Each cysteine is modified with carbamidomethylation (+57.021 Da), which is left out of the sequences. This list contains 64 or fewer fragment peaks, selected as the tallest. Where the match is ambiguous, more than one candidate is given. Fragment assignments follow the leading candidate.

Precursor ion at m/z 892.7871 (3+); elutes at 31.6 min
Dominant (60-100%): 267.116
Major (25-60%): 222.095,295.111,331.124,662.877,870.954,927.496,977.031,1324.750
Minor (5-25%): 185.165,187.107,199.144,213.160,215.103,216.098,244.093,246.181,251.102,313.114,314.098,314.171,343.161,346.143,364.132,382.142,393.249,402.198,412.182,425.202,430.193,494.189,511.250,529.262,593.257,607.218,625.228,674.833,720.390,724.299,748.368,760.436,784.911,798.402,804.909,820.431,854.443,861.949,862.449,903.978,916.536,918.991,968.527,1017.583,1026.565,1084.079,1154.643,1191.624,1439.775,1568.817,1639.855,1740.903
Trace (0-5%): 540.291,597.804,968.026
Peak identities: 246.181 y2 +VK; 393.249 y3 +F; 760.436 y7; 916.536 y8 +R; 1017.583 y9 +T; 1154.643 y10 +H; 1324.750 y12 +GL; 662.877 y12 2+; 1439.775 y13 +N(deam); 720.390 y13 2+; 1568.817 y14 +E; 784.911 y14 2+; 1639.855 y15 +A; 820.431 y15 2+; 1740.903 y16 +T; 870.954 y16 2+; 927.496 y17 2+ +I; 977.031 y18 2+ +V; 1026.565 y19 2+ +V; 1084.079 y20 2+ +D; 1191.624 y22 2+ +SQ; 295.111 b2 +MY; 382.142 b3 +S; 625.228 b5 +QD; 724.299 b6 +V; 861.949 y16-H2O 2+; 862.449 y16-NH3 2+; 918.991 y17-NH3 2+; 968.026 y18-H2O 2+; 364.132 b3-H2O; 607.218 b5-H2O; 267.116 a2; 185.165 VI-CO internal; 187.107 DV-CO internal; 199.144 VV internal; 213.160 VI internal; 215.103 DV internal; 216.098 SQ internal; 244.093 QD internal; 251.102 YS internal; 313.114 SQD-H2O internal; 314.171 DVV internal; 331.124 SQD internal; 343.161 QDV internal; 430.193 SQDV internal; 494.189 YSQD internal; 968.527 y18-H2O 2+ isotope
Sequence: MYSQDVVITAEN(deam)GLHTRPAAQFVK [secure, 99%]
Mods: deamidation on N12
Formula: C118H186N32O37S
Calculated monoisotopic mass: 2675.3377 Da
Precursor error: +0.6 ppm
Matched intensity: 85%
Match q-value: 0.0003
From protein: Phosphocarrier protein HPr (ptsH, B6EJR0)
Protein positions: 1-24
Organism: Aliivibrio salmonicida
Neutral mass: 2675.339 Da
Order not shown by the fragments: M1-Y2, G13-L14, P18-Q21, V23-K24

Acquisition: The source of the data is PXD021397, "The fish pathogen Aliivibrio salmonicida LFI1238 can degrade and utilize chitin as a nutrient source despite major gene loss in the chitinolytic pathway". Organism(s): Aliivibrio salmonicida LFI1238. Cultures in minimal medium with 1% beta-chitin harvested at mid-exponential phase; supernatant, pellet and chitin-bound fractions; BugBuster lysis, TCA precipitation, short SDS-gel cleanup, in-gel trypsin digestion, C18 ZipTip; label-free LC-MS/MS on Q Exactive. The sample: strain: LFI1238; medium: minimal medium with 1% beta-chitin as sole carbon source; time: mid-exponential phase. The protease used was trypsin. How were the spectra acquired? On Q Exactive, using HCD.